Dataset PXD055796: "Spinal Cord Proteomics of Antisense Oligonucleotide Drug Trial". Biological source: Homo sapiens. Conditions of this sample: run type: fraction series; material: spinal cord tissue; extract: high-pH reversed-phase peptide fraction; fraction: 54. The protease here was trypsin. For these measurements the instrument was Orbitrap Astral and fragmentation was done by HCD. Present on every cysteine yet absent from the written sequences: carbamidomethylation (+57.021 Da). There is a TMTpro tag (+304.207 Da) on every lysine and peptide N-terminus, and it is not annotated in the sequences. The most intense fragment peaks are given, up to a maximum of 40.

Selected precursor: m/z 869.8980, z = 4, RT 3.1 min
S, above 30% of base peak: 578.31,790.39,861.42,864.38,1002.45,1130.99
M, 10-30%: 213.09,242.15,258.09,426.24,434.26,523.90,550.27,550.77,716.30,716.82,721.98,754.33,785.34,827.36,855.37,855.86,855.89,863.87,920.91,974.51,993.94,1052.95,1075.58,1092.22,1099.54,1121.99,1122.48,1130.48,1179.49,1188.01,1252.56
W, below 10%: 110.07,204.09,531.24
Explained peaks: Imm-H = 110.07, internal PD = 213.09, internal PC = 258.09, y4 = 426.24, b1 = 434.26, y14+++ = 523.90, y10++ = 550.77, b3 = 578.31, y13++ = 716.82, y19+++ = 721.98, y20+++ = 754.33, y14++ = 785.34, b5 = 790.39, y15-NH3++ = 827.36, y16-H2O++ = 855.37, y16-NH3++ = 855.86, b6 = 861.42, y16++ = 864.38, y17++ = 920.91, b7 = 974.51, y18-NH3++ = 993.94, y18++ = 1002.45, y20-H2O++ = 1121.99, y20-NH3++ = 1122.48, y20++ = 1130.99, y21-NH3++ = 1179.49, y21++ = 1188.01
Candidates, best first:
* EGSPDALQNPCYIGTHGCDTN[Deamidated]AACRPGPR	60%
Precursor neutral mass: 3475.563 Da